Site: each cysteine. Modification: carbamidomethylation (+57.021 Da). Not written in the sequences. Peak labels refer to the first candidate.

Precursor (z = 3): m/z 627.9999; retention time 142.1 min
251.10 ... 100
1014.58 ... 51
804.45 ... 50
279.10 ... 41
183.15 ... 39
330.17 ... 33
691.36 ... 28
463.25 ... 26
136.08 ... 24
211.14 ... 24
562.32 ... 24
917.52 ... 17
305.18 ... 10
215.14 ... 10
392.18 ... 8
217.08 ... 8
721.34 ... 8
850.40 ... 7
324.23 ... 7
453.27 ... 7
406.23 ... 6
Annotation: y(3) +SAK at 305.18 | y(4) +T at 406.23 | y(5) +G at 463.25 | y(6) +V at 562.32 | y(7) +E at 691.36 | y(8) +L at 804.45 | y(9) +I at 917.52 | y(10) +P at 1014.58 | b(2) +DY at 279.10 | b(3) +L at 392.18 | b(6) +TDL at 721.34 | b(7)-H2O at 850.40 | a(2) at 251.10 | internal-PI-CO at 183.15 | internal-PI at 211.14 | internal-LT at 215.14 | internal-TD at 217.08 | internal-PIL at 324.23 | internal-LTD at 330.17 | internal-PILE at 453.27 | imm. Y at 136.08
Assignment: DYLTDLFPILEVGTSAK, probability 0.99
PTMs: none
Calculated mass: 1880.9771 Da
Precursor mass error: +0.4 ppm
Matched intensity: 100%
Measured neutral mass: 1880.978 Da

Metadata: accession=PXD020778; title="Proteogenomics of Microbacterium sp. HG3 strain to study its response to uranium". The origin of the sample is Microbacterium sp. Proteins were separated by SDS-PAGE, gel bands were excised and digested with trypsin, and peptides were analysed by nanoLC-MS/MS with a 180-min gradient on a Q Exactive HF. The digest was prepared with trypsin. Acquisition instrument: Q Exactive HF.